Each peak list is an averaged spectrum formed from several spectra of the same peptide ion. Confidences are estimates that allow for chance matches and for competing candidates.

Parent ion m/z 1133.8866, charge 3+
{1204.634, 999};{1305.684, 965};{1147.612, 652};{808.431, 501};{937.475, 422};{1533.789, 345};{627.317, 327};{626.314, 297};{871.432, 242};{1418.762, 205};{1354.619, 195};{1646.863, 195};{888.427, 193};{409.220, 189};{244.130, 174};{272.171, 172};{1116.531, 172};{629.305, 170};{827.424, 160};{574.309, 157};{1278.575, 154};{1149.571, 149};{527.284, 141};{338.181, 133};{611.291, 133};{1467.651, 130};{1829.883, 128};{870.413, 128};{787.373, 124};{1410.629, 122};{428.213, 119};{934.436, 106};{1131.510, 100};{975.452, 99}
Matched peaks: 338.181 is y2 +YR | 409.220 is y3 +A | 808.431 is y7 | 937.475 is y8 +E | 1147.612 is y10 +PI | 574.309 is y10++ | 1204.634 is y11 +G | 1305.684 is y12 +T | 1418.762 is y13 +I | 1533.789 is y14 +D | 1646.863 is y15 +L | 629.305 is b6 | 787.373 is b8 +SA | 888.427 is b9 +T | 975.452 is b10 +S | 1410.629 is b15 | 1467.651 is b16 +G | 611.291 is b6-H2O | 870.413 is b9-H2O | 1131.510 is b12-H2O | 1278.575 is b13-H2O | 244.130 is internal GSV | 626.314 is internal PIEGTQ
Top candidate: TFHGSVSATSSSFGGGTGQLDITGPIEGTQLAYR
Reliability: fairly high, 90%
Theoretical neutral mass: 3398.6379 Da
Bond coverage: 16 of 33
Order not shown by the fragments: T1-V6, S7-A8, S11-G15, T17-Q19, P25-I26, G28-L31, Y33-R34

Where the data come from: The sample was sourced from Escherichia coli. Peptides were fragmented with HCD.